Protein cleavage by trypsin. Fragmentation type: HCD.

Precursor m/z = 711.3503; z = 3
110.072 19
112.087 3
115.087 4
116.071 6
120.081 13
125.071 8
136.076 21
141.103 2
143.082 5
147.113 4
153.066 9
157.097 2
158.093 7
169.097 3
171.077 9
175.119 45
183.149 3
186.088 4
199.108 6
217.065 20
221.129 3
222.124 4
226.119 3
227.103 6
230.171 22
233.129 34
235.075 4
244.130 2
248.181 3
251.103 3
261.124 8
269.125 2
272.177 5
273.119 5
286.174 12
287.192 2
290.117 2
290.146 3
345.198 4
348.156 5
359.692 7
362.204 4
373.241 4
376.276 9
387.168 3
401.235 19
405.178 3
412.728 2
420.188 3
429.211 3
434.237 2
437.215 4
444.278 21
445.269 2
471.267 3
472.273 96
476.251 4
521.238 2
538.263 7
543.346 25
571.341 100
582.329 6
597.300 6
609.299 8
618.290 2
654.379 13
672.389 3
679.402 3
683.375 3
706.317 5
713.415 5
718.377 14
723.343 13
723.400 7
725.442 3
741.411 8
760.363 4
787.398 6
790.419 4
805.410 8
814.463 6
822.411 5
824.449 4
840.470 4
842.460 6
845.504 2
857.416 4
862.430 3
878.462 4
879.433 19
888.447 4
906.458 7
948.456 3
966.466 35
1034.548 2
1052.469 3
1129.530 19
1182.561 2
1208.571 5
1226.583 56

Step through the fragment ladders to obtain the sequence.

Precursor record: m/z 711.3503 | charge 3+ | neutral mass 2131.029 Da.

From a start of water plus a proton (19.018), the y ions read from the C-terminal end:
y1 175.119: +156.101 = R
y2 290.146: +115.027 = D
y3 437.215: +147.069 = F
y4 538.263: +101.048 = T
y5 609.299: +71.036 = A
y6 723.343: +114.044 = N
y7 822.411: +99.068 = V
y8 879.433: +57.022 = G
y9 966.466: +87.033 = S
y10 1129.530: +163.064 = Y
y11 1226.583: +97.053 = P
Mass difference, last y ion to MH+: 905.45 = unidentified residues

b series, read from the N-terminus, starting from a proton (1.007):
b1 287.192: +286.185 = G with the terminal +229.16
b2 401.235: +114.043 = N
b3 472.273: +71.038 = A
b4 571.341: +99.068 = V
b5 718.377: +147.036 = M(+15.99)
b6 805.410: +87.033 = S
b7 906.458: +101.048 = T

So the match is (+229.16)-GNAVM(+15.99)STPYSGVNATFDR, and its mass works out to 2131.021 Da.

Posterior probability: 0.99
Marked peaks: {"112.087": "immonium R-NH3", "120.081": "immonium F", "136.076": "immonium Y", "157.097": "internal GV", "158.093": "y1-NH3", "175.119": "y1", "186.088": "internal NA", "199.108": "internal TP", "217.065": "internal M(+15.99)S-H2O", "226.119": "internal SGV-H2O", "230.171": "intact tag", "235.075": "internal M(+15.99)S", "244.130": "internal SGV", "251.103": "internal YS", "261.124": "y4-NH3++", "273.119": "y2-NH3", "287.192": "b1", "290.146": "y2", "348.156": "internal PYS", "373.241": "a2", "401.235": "b2", "405.178": "internal AVM(+15.99)S", "420.188": "y3-NH3", "437.215": "y3", "444.278": "a3", "472.273": "b3", "521.238": "y4-NH3", "538.263": "y4", "543.346": "a4", "571.341": "b4", "609.299": "y5", "618.290": "internal PYSGVN", "654.379": "b5-CH4SO", "706.317": "y6-NH3", "718.377": "b5", "723.343": "y6", "741.411": "b6-CH4SO", "787.398": "b6-H2O", "805.410": "b6", "822.411": "y7", "842.460": "b7-CH4SO", "878.462": "a7", "879.433": "y8", "888.447": "b7-H2O", "906.458": "b7", "948.456": "y9-H2O", "966.466": "y9", "1129.530": "y10", "1208.571": "y11-H2O", "1226.583": "y11"}